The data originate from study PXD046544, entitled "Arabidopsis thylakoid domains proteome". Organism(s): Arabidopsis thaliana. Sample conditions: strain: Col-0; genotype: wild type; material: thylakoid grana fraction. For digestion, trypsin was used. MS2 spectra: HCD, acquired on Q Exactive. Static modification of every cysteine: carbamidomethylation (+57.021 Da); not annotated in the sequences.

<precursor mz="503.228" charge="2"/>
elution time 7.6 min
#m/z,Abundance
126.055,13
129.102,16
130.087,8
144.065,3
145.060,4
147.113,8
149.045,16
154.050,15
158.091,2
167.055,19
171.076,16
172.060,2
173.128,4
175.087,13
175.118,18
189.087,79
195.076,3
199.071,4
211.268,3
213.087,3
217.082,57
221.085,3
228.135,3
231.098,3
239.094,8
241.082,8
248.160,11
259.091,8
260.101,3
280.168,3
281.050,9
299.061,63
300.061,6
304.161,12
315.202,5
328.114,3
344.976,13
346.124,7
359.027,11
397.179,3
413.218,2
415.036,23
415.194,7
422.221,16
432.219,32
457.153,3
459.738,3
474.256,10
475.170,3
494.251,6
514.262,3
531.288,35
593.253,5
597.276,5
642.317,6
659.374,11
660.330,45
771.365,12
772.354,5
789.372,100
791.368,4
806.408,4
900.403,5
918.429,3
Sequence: SEEEVQER [0.99]
Elemental formula: C39H64N12O19
Monoisotopic mass: 1004.4411 Da
Explained intensity: 54%
Backbone bonds with an ion: 6 of 7
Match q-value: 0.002
Protein's organism: Arabidopsis thaliana
Order not fixed by the main ion series: S1-E2
Peaks accounted for: y1-NH3 158.091; y1 175.118; a2 189.087; b2-H2O 199.071; b2 217.082; internal VQ 228.135; internal EE-CO 231.098; internal EE-H2O 241.082; internal EE 259.091; y2 304.161; b3-H2O 328.114; b3 346.124; y3-NH3 415.194; y3 432.219; b4-H2O 457.153; b4 475.170; y4-NH3 514.262; y4 531.288; y5-H2O 642.317; y5 660.330; y6-H2O 771.365; y6 789.372; y7-H2O 900.403